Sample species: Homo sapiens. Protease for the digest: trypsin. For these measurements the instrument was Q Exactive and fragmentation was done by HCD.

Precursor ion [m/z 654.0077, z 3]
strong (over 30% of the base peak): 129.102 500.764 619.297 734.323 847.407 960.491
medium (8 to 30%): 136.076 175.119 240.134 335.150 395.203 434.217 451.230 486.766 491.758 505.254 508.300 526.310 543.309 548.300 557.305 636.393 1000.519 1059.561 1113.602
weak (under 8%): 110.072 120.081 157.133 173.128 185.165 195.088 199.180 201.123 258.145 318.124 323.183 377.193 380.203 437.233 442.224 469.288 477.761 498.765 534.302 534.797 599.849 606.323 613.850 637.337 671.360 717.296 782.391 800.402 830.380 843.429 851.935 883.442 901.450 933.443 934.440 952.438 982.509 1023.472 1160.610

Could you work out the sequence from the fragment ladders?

Charge 3+ and m/z 654.0077 put the neutral mass of the precursor at 1959.001 Da.

y-ion series, C-terminus onward, starting at 19.018 (water plus a proton):
y1 175.119: +156.101 = R
y2 335.150: +160.031 = C(+57.02)
y3 434.217: +99.067 = V
y4 505.254: +71.037 = A
y5 619.297: +114.043 = N
y6 734.323: +115.026 = D
y7 847.407: +113.084 = L/I
y8 960.491: +113.084 = L/I
y9 1059.561: +99.070 = V
y10 1160.610: +101.049 = T
End of the y ladder to MH+: 799.40 = residues left unassigned

b ions read from the N-terminal end; the starting point is a proton (1.007):
b2 258.145: +257.138 = a gap that may be E + K, or R + T (this step gives no order)
b3 395.203: +137.058 = H
b? 637.337: +242.134 = a gap that may be E + L/I, or K + N (this step gives no order)
b? 800.402: +163.065 = Y
b? 901.450: +101.048 = T
b? 1000.519: +99.069 = V
b? 1113.602: +113.083 = L/I

So far the sequence reads <gap 257.138>H<gap 242.134>YTVLLDNAVC[Carbamidomethyl]R, with masses in place of the unread parts. Any L could be I.

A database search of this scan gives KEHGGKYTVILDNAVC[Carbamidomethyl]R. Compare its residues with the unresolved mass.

257.138 Da is KE, whose residues add up to 257.138.
242.134 Da is GGK, whose residues add up to 242.138.
Whole peptide: calculated 1959.000 Da, measured 1959.001.

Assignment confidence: 99%
Fragment annotation: [(110.072, "Imm-H"), (136.076, "Imm-Y"), (173.128, "internal TV-CO"), (175.119, "y(1)"), (195.088, "internal HG"), (201.123, "internal TV"), (240.134, "b(2)-H2O"), (258.145, "b(2)"), (318.124, "y(2)-NH3"), (335.150, "y(2)"), (377.193, "b(3)-H2O"), (380.203, "internal HGGK"), (395.203, "b(3)"), (434.217, "y(3)"), (442.224, "b(8)-H2O 2+"), (451.230, "b(8) 2+"), (491.758, "b(9)-H2O 2+"), (500.764, "b(9) 2+"), (505.254, "y(4)"), (548.300, "b(10)-H2O 2+"), (557.305, "b(10) 2+"), (613.850, "b(11) 2+"), (619.297, "y(5)"), (637.337, "b(6)"), (671.360, "b(12) 2+"), (717.296, "y(6)-NH3"), (734.323, "y(6)"), (782.391, "b(7)-H2O"), (800.402, "b(7)"), (830.380, "y(7)-NH3"), (843.429, "y(15)-NH3 2+"), (847.407, "y(7)"), (851.935, "y(15) 2+"), (883.442, "b(8)-H2O"), (901.450, "b(8)"), (960.491, "y(8)"), (982.509, "b(9)-H2O"), (1000.519, "b(9)"), (1059.561, "y(9)"), (1113.602, "b(10)"), (1160.610, "y(10)")]